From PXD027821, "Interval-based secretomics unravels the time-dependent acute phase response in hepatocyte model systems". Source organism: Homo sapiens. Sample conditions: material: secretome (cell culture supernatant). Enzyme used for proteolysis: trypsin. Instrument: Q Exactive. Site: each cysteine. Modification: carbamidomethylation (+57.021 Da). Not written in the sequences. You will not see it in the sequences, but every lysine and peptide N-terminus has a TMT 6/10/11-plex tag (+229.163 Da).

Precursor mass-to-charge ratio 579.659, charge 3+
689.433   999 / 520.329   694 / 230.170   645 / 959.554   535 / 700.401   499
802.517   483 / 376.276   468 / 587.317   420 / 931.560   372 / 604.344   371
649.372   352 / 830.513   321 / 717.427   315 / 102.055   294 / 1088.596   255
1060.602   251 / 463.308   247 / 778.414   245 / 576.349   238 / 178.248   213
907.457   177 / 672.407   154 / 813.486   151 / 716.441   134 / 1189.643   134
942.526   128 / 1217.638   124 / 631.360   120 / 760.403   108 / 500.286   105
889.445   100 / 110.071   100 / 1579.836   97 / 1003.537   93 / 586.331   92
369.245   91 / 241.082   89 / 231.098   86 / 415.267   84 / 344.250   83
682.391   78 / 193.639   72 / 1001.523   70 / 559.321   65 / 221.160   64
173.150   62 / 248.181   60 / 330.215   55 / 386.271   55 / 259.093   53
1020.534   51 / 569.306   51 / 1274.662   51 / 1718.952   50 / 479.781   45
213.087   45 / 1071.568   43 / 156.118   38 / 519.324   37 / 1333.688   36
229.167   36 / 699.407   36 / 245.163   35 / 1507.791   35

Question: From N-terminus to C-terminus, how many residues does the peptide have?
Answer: It has 11 residues.

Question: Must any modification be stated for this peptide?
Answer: No, nothing to report.

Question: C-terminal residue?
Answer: Lysine (K)

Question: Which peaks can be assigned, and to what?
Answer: 376.28 y1 +K, 463.31 y2 +S, 520.33 y3 +G, 649.37 y4 +E, 778.41 y5 +E, 907.46 y6 +E, 1020.53 y7 +I, 386.27 b1 +R, 193.64 b1^2, 604.34 b3 +MS, 717.43 b4 +L, 830.51 b5 +I, 959.55 b6 +E, 1088.60 b7 +E, 1217.64 b8 +E, 1274.66 b9 +G, 631.36 y4-18, 760.40 y5-18, 889.45 y6-18, 1333.69 y10-18, 500.29 b2-17, 586.33 b3-18, 587.32 b3-17, 700.40 b4-17, 813.49 b5-17, 942.53 b6-17, 1071.57 b7-17, 576.35 a3, 689.43 a4, 802.52 a5, 931.56 a6, 1060.60 a7, 1189.64 a8, 231.10 int EE-28, 241.08 int EE-18, 259.09 int EE, 102.06 imm. E, 230.17 whole tag

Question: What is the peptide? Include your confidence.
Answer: RMSLIEEEGSK (99%)

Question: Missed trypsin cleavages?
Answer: 1 missed, following R1.

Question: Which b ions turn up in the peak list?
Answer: b1, b3, b4, b5, b6, b7, b8 and b9.

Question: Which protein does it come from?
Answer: Glycogen phosphorylase, liver form (PYGL, P06737), residues 428 to 438.

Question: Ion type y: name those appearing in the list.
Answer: y1, y2, y3, y4, y5, y6 and y7.